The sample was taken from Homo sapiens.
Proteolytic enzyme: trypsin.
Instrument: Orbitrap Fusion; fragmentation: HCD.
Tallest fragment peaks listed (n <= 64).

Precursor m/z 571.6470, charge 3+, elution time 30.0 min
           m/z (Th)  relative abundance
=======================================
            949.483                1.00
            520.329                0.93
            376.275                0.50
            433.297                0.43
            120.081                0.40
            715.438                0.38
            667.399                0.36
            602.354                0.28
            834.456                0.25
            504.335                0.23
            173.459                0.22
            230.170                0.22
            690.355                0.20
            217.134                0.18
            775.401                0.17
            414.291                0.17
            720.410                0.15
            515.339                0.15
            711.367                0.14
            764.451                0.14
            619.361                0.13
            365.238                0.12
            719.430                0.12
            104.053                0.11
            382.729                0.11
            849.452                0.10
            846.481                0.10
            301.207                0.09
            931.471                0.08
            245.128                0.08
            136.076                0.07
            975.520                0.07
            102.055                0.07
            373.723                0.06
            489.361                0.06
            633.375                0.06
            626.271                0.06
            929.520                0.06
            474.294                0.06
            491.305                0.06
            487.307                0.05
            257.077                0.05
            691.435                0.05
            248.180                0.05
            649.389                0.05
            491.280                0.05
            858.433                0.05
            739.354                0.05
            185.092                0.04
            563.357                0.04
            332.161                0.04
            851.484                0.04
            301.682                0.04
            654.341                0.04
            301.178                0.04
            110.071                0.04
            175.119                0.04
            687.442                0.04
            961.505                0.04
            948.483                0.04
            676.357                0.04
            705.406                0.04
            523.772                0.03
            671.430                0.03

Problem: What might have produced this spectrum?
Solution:
#1 [TMT6plex]-AITGFDDPFSGK[TMT6plex]: 99%

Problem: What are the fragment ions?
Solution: [(949.48, "b7"), (520.33, "y3"), (376.28, "y1"), (433.30, "y2"), (120.08, "immonium F"), (667.40, "y4"), (834.46, "b6"), (230.17, "whole tag"), (217.13, "internal-PF-CO"), (414.29, "b2"), (515.34, "b3"), (764.45, "y5"), (719.43, "b5"), (382.73, "y5²⁺"), (301.21, "b1"), (931.47, "b7-H2O"), (245.13, "internal-PF"), (373.72, "y5-H2O²⁺"), (691.44, "a5"), (649.39, "y4-H2O"), (332.16, "internal-PFS")]